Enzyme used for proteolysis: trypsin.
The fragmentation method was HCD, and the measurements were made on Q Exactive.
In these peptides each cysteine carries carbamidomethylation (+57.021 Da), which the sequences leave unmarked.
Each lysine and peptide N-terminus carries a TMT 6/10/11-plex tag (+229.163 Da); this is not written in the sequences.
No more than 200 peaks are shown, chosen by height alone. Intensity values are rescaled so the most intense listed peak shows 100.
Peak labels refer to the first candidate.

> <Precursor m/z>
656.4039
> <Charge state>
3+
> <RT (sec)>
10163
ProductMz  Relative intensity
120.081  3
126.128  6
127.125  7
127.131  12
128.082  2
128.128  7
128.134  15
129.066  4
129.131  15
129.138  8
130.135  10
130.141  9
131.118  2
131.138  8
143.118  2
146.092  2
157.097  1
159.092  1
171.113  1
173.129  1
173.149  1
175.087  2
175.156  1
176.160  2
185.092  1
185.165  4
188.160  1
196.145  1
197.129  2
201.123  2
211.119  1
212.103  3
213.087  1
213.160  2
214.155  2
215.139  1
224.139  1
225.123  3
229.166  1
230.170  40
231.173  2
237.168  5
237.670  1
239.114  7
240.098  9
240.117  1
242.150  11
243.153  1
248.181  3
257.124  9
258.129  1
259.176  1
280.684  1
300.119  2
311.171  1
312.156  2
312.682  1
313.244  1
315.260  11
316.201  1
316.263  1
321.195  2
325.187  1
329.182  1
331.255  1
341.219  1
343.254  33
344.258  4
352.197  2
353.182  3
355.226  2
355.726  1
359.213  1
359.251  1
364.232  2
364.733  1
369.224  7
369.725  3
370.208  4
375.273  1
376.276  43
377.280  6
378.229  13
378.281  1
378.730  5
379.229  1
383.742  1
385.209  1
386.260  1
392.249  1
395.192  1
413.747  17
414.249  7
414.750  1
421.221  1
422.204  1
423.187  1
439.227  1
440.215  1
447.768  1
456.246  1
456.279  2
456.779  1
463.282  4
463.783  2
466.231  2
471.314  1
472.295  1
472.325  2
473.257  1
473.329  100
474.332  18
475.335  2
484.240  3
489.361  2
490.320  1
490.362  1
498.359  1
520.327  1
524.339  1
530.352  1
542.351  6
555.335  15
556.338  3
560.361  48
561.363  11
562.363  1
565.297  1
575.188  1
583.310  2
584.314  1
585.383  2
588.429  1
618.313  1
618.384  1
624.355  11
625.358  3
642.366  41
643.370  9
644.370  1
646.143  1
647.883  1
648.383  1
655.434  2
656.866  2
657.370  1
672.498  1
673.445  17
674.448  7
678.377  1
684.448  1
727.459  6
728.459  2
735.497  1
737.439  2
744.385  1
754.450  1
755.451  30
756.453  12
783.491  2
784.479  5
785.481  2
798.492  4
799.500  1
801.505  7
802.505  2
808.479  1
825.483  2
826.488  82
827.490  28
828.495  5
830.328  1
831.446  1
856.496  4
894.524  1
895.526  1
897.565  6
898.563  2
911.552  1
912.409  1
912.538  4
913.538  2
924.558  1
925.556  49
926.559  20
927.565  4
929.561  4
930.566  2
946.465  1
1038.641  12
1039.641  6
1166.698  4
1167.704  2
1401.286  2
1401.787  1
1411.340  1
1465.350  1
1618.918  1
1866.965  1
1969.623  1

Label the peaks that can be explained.
126.13 [tag reporter] | 127.13 [tag reporter] | 127.13 [tag reporter] | 128.13 [tag reporter] | 128.13 [tag reporter] | 129.13 [tag reporter] | 129.14 [tag reporter] | 130.14 [tag reporter] | 130.14 [tag reporter] | 131.14 [tag reporter] | 143.12 [internal-AV-CO] | 157.10 [internal-SP-CO] | 171.11 [internal-AV] | 173.13 [internal-SI-CO] | 185.09 [internal-SP] | 185.17 [internal-VI-CO] | 201.12 [internal-SI] | 213.09 [internal-PD] | 213.16 [internal-VI] | 214.16 [internal-IQ-CO] | 230.17 [cleaved tag] | 231.17 [cleaved tag isotope] | 237.17 [y2++] | 237.67 [y2++ isotope] | 242.15 [internal-IQ] | 243.15 [internal-IQ isotope] | 257.12 [internal-QQ] | 258.13 [internal-QQ isotope] | 280.68 [y3++] | 300.12 [internal-PDS] | 311.17 [internal-QLS-H2O] | 315.26 [a1] | 316.26 [a1 isotope] | 329.18 [internal-QLS] | 341.22 [internal-VIQ] | 343.25 [b1] | 344.26 [b1 isotope] | 359.25 [y1-NH3] | 370.21 [internal-IQQ] | 376.28 [y1] | 377.28 [y1 isotope] | 378.28 [y1 2nd isotope] | 392.25 [y5-H2O++] | 456.28 [y6-H2O++] | 456.78 [y6-H2O++ isotope] | 473.33 [y2] | 474.33 [y2 isotope] | 475.34 [y2 2nd isotope] | 484.24 [internal-PDSIA] | 542.35 [y3-H2O] | 555.34 [b3] | 556.34 [b3 isotope] | 560.36 [y3] | 561.36 [y3 isotope] | 562.36 [y3 2nd isotope] | 583.31 [internal-PDSIAV] | 584.31 [internal-PDSIAV isotope] | 624.36 [b4-H2O] | 625.36 [b4-H2O isotope] | 642.37 [b4] | 643.37 [b4 isotope] | 644.37 [b4 2nd isotope] | 655.43 [y4-H2O] | 673.45 [y4] | 674.45 [y4 isotope] | 727.46 [a5] | 728.46 [a5 isotope] | 737.44 [b5-H2O] | 755.45 [b5] | 756.45 [b5 isotope] | 783.49 [y5-H2O] | 784.48 [y5-NH3] | 785.48 [y5-NH3 isotope] | 798.49 [a6] | 799.50 [a6 isotope] | 801.51 [y5] | 802.51 [y5 isotope] | 808.48 [b6-H2O] | 826.49 [b6] | 827.49 [b6 isotope] | 828.50 [b6 2nd isotope] | 897.57 [a7] | 898.56 [a7 isotope] | 911.55 [y6-H2O] | 912.54 [y6-NH3] | 913.54 [y6-NH3 isotope] | 925.56 [b7] | 926.56 [b7 isotope] | 927.57 [b7 2nd isotope] | 929.56 [y6] | 930.57 [y6 isotope] | 1038.64 [b8] | 1039.64 [b8 isotope] | 1166.70 [b9] | 1167.70 [b9 isotope]

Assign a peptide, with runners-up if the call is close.
IPDSIAVIQQLSPK (confidence 99%)